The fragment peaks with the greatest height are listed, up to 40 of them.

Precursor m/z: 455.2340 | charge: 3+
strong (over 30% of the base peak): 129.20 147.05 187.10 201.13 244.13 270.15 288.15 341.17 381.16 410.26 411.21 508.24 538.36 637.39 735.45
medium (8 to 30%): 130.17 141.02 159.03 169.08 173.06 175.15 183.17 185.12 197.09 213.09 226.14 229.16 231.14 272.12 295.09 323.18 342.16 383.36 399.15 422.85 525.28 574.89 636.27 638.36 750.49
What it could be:
1. VEGTEIVKPS[+79.9663]PK - almost certain, 98%
Mods: phosphorylation on S10 | Precursor error: +0.4 ppm | Intensity explained: 46% | Cleavages seen: 7 of 11 | Organism: Mus musculus | Observed mass: 1362.680 Da | Residues whose order the peaks leave open: V1-E2, G3-I6
Interpreted peaks:
mz,ion
129.20,y1-H2O
147.05,y1
201.13,a2
226.14,y2-H2O
229.16,b2
244.13,y2
410.26,y4-H3PO4
411.21,y3
422.85,prec-H3PO4^3+
508.24,y4
538.36,y5-H3PO4
636.27,y5
735.45,y6
750.49,y7-H3PO4

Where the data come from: Organism: Mus musculus. Spectra from Orbitrap Fusion Lumos. Fragments were measured at unit resolution, so match them within 0.5 m/z.